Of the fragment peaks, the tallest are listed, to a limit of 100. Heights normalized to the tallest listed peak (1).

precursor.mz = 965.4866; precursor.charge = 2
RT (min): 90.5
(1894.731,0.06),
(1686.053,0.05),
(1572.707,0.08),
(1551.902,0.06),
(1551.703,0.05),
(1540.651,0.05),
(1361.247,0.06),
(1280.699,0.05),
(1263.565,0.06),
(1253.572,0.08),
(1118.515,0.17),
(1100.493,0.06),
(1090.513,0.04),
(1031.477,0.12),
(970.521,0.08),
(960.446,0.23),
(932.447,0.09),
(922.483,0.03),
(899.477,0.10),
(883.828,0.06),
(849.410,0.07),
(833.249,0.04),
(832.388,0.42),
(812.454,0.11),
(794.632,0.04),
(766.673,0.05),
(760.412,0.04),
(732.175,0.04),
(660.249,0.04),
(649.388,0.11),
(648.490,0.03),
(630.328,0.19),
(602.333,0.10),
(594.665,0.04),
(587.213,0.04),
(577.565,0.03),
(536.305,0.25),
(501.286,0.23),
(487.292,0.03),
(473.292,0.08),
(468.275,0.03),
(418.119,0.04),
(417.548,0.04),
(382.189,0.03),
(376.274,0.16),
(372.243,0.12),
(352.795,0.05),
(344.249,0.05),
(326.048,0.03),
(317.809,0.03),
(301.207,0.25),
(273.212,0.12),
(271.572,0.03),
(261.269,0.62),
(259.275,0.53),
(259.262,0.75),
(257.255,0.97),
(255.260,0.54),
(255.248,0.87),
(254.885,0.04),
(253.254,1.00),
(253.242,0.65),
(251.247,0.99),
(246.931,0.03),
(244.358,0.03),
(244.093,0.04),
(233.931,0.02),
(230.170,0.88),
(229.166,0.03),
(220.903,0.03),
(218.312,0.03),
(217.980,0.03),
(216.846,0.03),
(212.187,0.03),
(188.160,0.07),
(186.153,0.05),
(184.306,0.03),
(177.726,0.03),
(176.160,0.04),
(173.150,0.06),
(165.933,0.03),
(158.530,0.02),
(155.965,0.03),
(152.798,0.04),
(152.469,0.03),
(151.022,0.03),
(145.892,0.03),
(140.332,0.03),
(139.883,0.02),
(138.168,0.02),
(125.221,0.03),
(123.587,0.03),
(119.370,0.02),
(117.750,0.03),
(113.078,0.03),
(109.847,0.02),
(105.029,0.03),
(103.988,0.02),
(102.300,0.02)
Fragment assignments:
m/z 230.170: cleaved tag
m/z 832.388: b6
m/z 536.305: y2
m/z 301.207: b1
m/z 960.446: b7
m/z 501.286: b3
m/z 630.328: b4
m/z 1118.515: b9
m/z 376.274: y1
m/z 273.212: a1
m/z 372.243: b2
m/z 1031.477: b8
m/z 649.388: y3
m/z 812.454: y4
m/z 899.477: y5
m/z 602.333: a4
m/z 932.447: a7
m/z 473.292: a3
m/z 970.521: y6
m/z 1263.565: b10-H2O
m/z 1100.493: b9-H2O
m/z 344.249: a2
m/z 1090.513: a9
What it could be:
1) (tmt)-AAEESDQASYIC(cam)K(tmt): 0.99
Elemental formula: C76[13C]8H134N18[15N]2O29S; Monoisotopic mass: 1928.9555 Da; Precursor mass error: +1.6 ppm; Cleavages seen: 11 of 12

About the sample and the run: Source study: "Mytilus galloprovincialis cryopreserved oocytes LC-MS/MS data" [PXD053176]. Sample from Mytilus galloprovincialis. Sample details: material: oocytes; multiplexed conditions: seawater control, DMSO 1.5 M, ethylene glycol 1.5 M, each cryoprotectant with flash freezing or monitored slow freezing; fraction: 2. The proteins underwent trypsin digestion. The mass spectrometer used for acquisition was LTQ Orbitrap Elite.